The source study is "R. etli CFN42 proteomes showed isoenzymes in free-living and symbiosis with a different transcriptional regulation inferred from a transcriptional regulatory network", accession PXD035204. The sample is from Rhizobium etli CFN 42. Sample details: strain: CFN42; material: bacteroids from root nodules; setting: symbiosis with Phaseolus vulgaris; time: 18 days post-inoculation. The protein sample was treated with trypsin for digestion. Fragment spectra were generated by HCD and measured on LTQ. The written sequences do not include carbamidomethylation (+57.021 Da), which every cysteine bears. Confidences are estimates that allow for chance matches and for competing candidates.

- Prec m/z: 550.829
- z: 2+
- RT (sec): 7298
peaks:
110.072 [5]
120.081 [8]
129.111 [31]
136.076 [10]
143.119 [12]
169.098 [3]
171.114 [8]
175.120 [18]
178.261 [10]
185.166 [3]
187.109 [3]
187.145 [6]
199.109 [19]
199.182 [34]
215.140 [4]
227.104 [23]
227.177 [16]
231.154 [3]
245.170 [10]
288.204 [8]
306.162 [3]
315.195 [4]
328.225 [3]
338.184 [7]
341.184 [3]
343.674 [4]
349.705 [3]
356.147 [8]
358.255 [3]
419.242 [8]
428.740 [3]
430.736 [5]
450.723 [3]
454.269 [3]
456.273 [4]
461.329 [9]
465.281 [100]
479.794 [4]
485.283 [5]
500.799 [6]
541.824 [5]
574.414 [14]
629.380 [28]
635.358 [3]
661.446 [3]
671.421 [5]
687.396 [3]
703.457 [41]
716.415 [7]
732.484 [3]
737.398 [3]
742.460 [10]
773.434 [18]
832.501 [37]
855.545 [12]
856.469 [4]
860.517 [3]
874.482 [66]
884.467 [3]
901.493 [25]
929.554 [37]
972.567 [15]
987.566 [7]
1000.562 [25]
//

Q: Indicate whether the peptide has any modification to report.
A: No.

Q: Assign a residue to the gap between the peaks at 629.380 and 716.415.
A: The distance between the peaks is 87.035, which fits the residue mass of serine (S), 87.032.

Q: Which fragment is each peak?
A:
120.08,F immonium
175.12,y1
199.18,a2
227.18,b2
315.20,y5²⁺
328.23,b3
349.71,y6-H2O²⁺
419.24,y3
428.74,y8-H2O²⁺
454.27,b5-H2O
485.28,y9-H2O²⁺
541.82,parent-H2O²⁺
629.38,y5
716.42,y6
773.43,y7
856.47,y8-H2O
874.48,y8
987.57,y9

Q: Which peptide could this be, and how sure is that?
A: ILTGSPLPFR [99%]

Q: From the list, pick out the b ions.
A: b2 and b3.

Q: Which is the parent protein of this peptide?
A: NACHT C-terminal Alpha/Beta 2 domain-containing protein (RHE_PD00010, Q8KKT7), residues 828 to 837.